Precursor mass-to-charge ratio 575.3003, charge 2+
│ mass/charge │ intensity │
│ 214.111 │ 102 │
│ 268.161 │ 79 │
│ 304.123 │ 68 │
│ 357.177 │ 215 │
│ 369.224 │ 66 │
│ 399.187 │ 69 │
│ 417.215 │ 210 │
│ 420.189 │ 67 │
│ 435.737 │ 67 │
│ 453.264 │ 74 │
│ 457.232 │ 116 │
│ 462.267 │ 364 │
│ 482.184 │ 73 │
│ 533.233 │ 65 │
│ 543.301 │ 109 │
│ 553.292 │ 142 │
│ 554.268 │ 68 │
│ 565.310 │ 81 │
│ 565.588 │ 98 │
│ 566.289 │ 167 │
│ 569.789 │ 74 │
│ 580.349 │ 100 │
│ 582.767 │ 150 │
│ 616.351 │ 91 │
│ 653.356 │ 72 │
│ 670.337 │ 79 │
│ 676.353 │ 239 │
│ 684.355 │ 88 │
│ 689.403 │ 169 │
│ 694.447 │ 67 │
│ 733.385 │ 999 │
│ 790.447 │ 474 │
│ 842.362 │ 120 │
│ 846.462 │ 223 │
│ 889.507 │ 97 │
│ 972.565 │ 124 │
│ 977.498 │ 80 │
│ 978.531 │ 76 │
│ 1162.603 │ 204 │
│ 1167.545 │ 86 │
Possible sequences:
1. ATMLGDVSSLR, very strong
Modifications: none | Calculated mass: 1148.5860 Da | Cleavages seen: 5 of 10 | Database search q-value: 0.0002 | From protein: Centrosomal protein of 135 kDa (Cep135, Q6P5D4) | Taxon: Mus musculus | Observed mass: 1148.586 Da | Order not fixed by the main ion series: A1-T2, D6-V7, S8-R11
What each peak is: 417.215 [b4] | 462.267 [y4] | 566.289 [precursor-H2O^2+] | 676.353 [y6] | 733.385 [y7] | 846.462 [y8] | 977.498 [y9]

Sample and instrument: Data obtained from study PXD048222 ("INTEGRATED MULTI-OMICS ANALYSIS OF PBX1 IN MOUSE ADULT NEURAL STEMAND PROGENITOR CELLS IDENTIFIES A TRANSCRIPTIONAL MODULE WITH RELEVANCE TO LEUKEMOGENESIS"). Origin (species): Mus musculus. Proteins were proteolysed with trypsin. MS instrument: timsTOF Pro 2. Fragments with a clear isotope pattern were recalculated as singly charged ions.